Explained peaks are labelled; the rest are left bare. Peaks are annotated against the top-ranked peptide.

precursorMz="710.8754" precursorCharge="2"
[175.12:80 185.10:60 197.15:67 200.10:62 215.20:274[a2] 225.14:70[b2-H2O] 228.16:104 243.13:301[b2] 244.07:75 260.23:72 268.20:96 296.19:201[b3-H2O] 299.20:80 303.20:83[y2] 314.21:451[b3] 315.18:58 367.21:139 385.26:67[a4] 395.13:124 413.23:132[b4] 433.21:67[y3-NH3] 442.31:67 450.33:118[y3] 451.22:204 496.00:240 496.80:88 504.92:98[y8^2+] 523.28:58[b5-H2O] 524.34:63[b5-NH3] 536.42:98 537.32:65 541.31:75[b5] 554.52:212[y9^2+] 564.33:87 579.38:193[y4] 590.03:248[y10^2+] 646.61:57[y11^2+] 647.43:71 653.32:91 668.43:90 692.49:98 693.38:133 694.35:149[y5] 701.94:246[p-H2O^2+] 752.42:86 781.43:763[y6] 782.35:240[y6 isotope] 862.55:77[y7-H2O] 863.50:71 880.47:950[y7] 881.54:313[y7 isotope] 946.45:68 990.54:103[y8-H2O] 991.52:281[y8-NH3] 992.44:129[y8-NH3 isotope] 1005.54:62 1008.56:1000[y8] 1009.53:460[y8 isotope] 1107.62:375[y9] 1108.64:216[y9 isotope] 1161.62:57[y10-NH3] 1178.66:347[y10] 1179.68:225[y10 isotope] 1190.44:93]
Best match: ELAVQVSDEFRK [very strong]
Explained intensity: 76%
Bonds covered: 10 of 11
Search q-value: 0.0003
Measured neutral mass: 1419.736 Da
Residues whose order the peaks leave open: R11-K12

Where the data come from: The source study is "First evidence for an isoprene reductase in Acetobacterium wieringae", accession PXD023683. Sample conditions: organism: enrichment culture (Acetobacterium wieringae and Comamonas sp.); material: cells; medium: H2/bicarbonate minimal medium; treatment: isoprene; time: 10 days. Peptides were produced with trypsin as the protease. Fragmentation: HCD; instrument: Orbitrap Fusion Lumos. Fragment m/z values are accurate only to about 0.5.